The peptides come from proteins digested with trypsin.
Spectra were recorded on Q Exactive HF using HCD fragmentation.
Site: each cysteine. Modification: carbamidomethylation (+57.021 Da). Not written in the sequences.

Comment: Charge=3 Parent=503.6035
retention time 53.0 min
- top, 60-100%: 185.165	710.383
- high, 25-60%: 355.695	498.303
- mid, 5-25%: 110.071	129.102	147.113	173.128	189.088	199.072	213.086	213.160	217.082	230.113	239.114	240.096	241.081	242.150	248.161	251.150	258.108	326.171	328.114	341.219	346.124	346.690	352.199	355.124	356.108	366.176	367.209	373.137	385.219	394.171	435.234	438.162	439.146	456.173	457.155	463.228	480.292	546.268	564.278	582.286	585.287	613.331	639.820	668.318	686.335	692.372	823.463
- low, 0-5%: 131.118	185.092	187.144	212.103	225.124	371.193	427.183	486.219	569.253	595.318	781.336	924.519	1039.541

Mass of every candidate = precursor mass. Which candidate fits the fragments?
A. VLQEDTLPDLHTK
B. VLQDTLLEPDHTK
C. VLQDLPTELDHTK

The answer is A. Ion types: b and y; matched: 14 for A, 5 for B and 6 for C.

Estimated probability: 99%
Peaks accounted for: y6 (710.383); a2 (185.165); y4 (498.303); y6²⁺ (355.695); imm. H (110.071); y6-H2O (692.372); int PDLH (463.228); y5 (613.331); y3 (385.219); int LQ (242.150); b2 (213.160); int LH (251.150); y2 (248.161); y3-H2O (367.209); y4-H2O (480.292); int QE (258.108); int EDT-H2O (328.114); int PDLHT (564.278); int HT (239.114); int QED (373.137); int PD (213.086); b3 (341.219); y6-H2O²⁺ (346.690); int QED-H2O (355.124); int EDT (346.124); int DT (217.082); int LPD (326.171); int LHT (352.199); y1-H2O (129.102); b5 (585.287); y1 (147.113); int QE-H2O (240.096); b6-H2O (668.318); int DT-CO (189.088); int DT-H2O (199.072); int QE-CO (230.113); b6 (686.335); y11-H2O²⁺ (639.820); y7 (823.463); int DLH (366.176); y5-H2O (595.318); int PD-CO (185.092); y8 (924.519); int LQE (371.193); y9 (1039.541); int LQED (486.219)